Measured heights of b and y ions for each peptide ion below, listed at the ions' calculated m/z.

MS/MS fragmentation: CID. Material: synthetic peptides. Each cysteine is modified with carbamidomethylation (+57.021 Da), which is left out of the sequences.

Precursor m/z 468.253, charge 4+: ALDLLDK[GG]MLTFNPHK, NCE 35
185.128 4 b2
300.155 2 b3
372.195 2 y6(2+)
410.553 4 y9(3+)
413.239 1 b4
428.737 3 y7(2+)
448.896 5 y10(3+)
486.590 2 y11(3+)
494.258 3 y8(2+)
495.267 1 y4
524.285 11 y12(3+)
526.324 1 b5
562.628 100 y13(3+)
600.322 13 y14(3+)
615.327 2 y9(2+)
642.336 1 y5
672.840 5 y10(2+)
729.382 6 y11(2+)

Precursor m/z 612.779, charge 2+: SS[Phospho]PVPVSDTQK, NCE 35
255.038 2 b2
275.171 3 y2
376.219 3 y3
387.703 5 y7(2+)
451.159 24 b4
485.764 35 y9(2+)
491.246 4 y4
578.278 7 y5
647.280 5 b6
774.399 100 y7
873.468 10 y8
970.520 3 y9
1078.445 2 b10

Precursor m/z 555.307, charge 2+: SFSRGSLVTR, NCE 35
175.119 28 y1
235.108 11 b2
276.167 12 y2
288.179 3 y5(2+)
322.140 3 b3
375.235 9 y3
394.741 20 y7(2+)
417.727 3 b8(2+)
438.257 15 y8(2+)
468.251 22 b9(2+)
478.241 28 b4
488.319 11 y4
511.791 8 y9(2+)
535.262 8 b5
575.351 12 y5
622.294 6 b6
632.373 100 y6
735.378 26 b7
788.474 3 y7
834.447 78 b8
875.506 3 y8
935.495 52 b9

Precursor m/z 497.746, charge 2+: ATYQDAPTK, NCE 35
173.092 6 b2
336.155 1 b3
345.213 25 y3
411.703 100 y7(2+)
416.250 17 y4
462.227 8 y8(2+)
464.214 7 b4
531.277 27 y5
579.241 9 b5
650.278 9 b6
659.336 27 y6
822.399 44 y7
848.378 3 b8

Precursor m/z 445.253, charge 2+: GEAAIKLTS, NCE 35
187.071 52 b2
207.098 16 y2
224.642 2 y4(2+)
258.108 49 b3
316.703 6 y6(2+)
320.182 8 y3
329.146 61 b4
342.208 3 b7(2+)
352.221 18 y7(2+)
392.732 74 b8(2+)
416.742 74 y8(2+)
561.361 88 y5
570.325 10 b6
632.398 62 y6
683.409 27 b7
703.435 100 y7
784.456 90 b8